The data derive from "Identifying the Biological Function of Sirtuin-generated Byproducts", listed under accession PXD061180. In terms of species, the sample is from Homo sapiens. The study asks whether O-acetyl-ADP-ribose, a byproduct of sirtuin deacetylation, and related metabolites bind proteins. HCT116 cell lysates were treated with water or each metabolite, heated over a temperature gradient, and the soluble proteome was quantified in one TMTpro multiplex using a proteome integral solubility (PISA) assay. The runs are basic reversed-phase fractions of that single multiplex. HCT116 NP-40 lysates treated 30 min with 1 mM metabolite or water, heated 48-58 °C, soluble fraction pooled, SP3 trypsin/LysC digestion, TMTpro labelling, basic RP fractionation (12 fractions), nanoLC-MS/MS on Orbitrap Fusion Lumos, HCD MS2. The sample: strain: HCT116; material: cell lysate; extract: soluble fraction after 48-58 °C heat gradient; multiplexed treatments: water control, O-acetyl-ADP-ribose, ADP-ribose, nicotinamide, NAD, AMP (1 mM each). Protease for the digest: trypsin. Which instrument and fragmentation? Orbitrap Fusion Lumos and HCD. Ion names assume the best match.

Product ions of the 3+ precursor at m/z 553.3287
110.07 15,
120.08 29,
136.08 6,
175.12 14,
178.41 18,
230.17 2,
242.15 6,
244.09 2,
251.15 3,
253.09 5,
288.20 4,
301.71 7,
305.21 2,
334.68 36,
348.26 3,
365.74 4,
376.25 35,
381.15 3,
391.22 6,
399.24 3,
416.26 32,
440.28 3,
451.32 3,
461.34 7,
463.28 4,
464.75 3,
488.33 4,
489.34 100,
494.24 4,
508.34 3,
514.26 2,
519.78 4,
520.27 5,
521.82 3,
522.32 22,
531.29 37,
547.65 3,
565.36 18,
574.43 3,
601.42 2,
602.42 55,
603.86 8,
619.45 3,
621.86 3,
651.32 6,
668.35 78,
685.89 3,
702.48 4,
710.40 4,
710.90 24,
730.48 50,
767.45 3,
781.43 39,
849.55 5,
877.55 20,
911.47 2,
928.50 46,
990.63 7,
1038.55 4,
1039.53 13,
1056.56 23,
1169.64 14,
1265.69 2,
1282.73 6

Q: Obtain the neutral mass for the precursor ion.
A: Neutral mass: 1656.964 Da; formula: (m/z − 1.00728) × 3.

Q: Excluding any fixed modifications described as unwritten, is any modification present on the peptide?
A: Yes, the following: a TMTpro tag on the N-terminus.

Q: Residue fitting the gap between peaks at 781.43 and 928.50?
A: For a gap of 147.07, the match is phenylalanine (F), with residue mass 147.07.

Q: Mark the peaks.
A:
ion	m/z
y1+	175.12
y2+	288.20
y3+	416.26
y4+	531.29
y5+	668.35
y5++	334.68
y6+	781.43
y6++	391.22
y7+	928.50
y7++	464.75
y8+	1056.56
y9+	1169.64
y10+	1282.73
b1+	376.25
b2+	489.34
b3+	602.42
b4+	730.48
b5+	877.55
b6+	990.63
b8++	621.86
b9++	685.89
y3-NH3+	399.24
y4-NH3+	514.26
y5-NH3+	651.32
y7-NH3+	911.47
y8-H2O+	1038.55
y8-NH3+	1039.53
y8-H2O++	519.78
y8-NH3++	520.27
a1+	348.26
a2+	461.34
a3+	574.43
a4+	702.48
a5+	849.55
prec-NH3+++	547.65
int(IQ)	242.15
int(DQ)	244.09
int(LH)	251.15
int(HD)	253.09
int(HDQ)	381.15
int(LHDQ)	494.24
Imm-H	110.07
Imm-F	120.08
cleaved tag	305.21

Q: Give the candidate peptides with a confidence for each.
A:
1. (tmtpro)-AIIQFLHDQLR, 0.99

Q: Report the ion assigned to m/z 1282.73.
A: Assignment for m/z 1282.73: y10+, i.e. the last 10 residues (IIQFLHDQLR), charge 1+.

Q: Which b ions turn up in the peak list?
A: b1, b2, b3, b4, b5, b6, b8 and b9.

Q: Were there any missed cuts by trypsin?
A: None were missed.